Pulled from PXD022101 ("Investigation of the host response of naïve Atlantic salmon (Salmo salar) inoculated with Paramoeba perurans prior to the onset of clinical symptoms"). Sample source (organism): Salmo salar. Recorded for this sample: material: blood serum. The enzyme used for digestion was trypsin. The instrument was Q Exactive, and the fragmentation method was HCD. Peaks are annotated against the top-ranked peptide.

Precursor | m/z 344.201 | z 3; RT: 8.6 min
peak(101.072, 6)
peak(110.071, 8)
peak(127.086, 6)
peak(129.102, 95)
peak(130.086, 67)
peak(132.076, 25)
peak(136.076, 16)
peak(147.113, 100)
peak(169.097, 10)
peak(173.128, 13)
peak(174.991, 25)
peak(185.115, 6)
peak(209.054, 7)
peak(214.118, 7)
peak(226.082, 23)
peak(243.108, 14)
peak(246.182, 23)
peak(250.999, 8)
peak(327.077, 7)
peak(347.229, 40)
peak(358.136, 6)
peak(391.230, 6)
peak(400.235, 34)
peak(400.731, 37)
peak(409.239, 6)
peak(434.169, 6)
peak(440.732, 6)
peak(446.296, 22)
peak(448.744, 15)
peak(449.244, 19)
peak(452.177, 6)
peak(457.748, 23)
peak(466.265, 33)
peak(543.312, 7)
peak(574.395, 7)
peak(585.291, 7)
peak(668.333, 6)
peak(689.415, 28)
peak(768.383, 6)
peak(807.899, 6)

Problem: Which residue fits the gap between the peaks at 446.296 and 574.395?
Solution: gap=128.099; residue=lysine (K); residue mass=128.095

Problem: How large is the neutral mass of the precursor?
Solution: 1029.581 Da [(m/z − 1.00728) × 3].

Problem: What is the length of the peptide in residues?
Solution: 9 residues in total.

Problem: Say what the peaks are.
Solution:
147.11  y1 +K
246.18  y2 +V
347.23  y3 +T
446.30  y4 +V
574.40  y5 +K
689.42  y6 +D
409.24  y7 2+ +Q
466.27  y8 2+ +N
214.12  b2 +VN
585.29  b5 +QDK
129.10  y1-H2O
130.09  y1-NH3
400.24  y7-H2O 2+
400.73  y7-NH3 2+
457.75  y8-NH3 2+
768.38  b7-NH3
243.11  internal-NQ
358.14  internal-NQD
101.07  Q immonium

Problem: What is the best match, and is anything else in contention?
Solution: {"VNQDKVTVK": "very high, 99%"}

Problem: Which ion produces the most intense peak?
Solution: m/z: 147.113 | Ion: y1 | Description: the last residue (K), charge 1+

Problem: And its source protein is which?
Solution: C3/C5 convertase (si:ch1073-280e3.1, A0A1S3NRD5), residues 571 to 579.